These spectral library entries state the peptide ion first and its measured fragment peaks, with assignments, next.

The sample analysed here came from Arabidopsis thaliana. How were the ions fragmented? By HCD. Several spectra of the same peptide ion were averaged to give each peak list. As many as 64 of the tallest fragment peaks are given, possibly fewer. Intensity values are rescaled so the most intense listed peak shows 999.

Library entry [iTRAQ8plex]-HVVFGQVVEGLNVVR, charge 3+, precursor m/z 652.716
101.071:123 imm. Q,
102.055:78 imm. E,
110.071:588 imm. H,
136.075:192,
141.093:125,
143.100:113,
145.101:109,
147.109:93,
158.093:56 y1-NH3,
171.149:113,
175.118:346 y1,
183.113:72,
186.087:80 internal-GQ,
186.123:82,
201.184:260,
203.183:169,
205.097:68 internal-FG,
219.149:64,
219.194:158,
221.194:100,
221.637:752 b1^2,
222.128:94,
229.117:79 internal-VE,
257.165:102 y2-NH3,
271.172:517 b2^2,
285.155:156 internal-GQV,
286.140:95 internal-VEG,
305.209:126 intact tag,
306.708:104,
320.706:255 b3^2,
333.155:85 internal-FGQ,
384.223:58 internal-GQVV,
414.272:217 a1,
431.263:119,
442.267:999 b1,
451.314:129,
513.343:91 a2,
541.336:337 b2,
640.407:184 b3,
657.403:314 y6,
786.446:266 y7,
885.514:246 y8
Confidence in the match: 0.99

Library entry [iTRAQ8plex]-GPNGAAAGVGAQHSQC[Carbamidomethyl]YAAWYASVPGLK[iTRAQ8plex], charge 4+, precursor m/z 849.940
101.021:88,
106.739:225,
106.771:152,
106.803:189,
106.834:134,
109.506:298,
109.520:280,
109.538:166,
109.571:106,
110.070:202 imm. H,
130.064:125,
136.075:756 imm. Y,
140.947:208,
140.971:104,
140.996:93,
141.094:121,
143.871:91,
145.107:97,
155.080:157 internal-PG,
159.091:999 imm. W,
166.831:139,
166.890:119,
171.116:143,
184.093:302,
184.591:91,
201.183:330,
203.183:145,
205.192:106,
219.194:263,
223.196:91,
249.990:104,
250.570:175,
304.128:167,
305.203:100,
322.148:95,
359.737:249 y4^2,
360.619:113,
360.718:119,
360.823:542,
360.922:137,
362.229:267 b1,
383.546:92,
451.313:460 y1,
563.786:246,
621.418:182 y3,
681.335:128,
701.380:181 b5,
705.748:97,
717.471:107,
718.470:910 y4,
740.371:123 b14^2,
772.417:106 b6,
804.912:114,
843.467:153 b7,
870.924:135,
884.427:265 b16^2,
900.484:196 b8,
901.474:111 b8 isotope,
951.979:107,
965.954:213 b17^2,
999.515:116,
1001.473:271 b18^2,
1255.671:125 b12,
1267.855:92
Confidence in the match: 0.99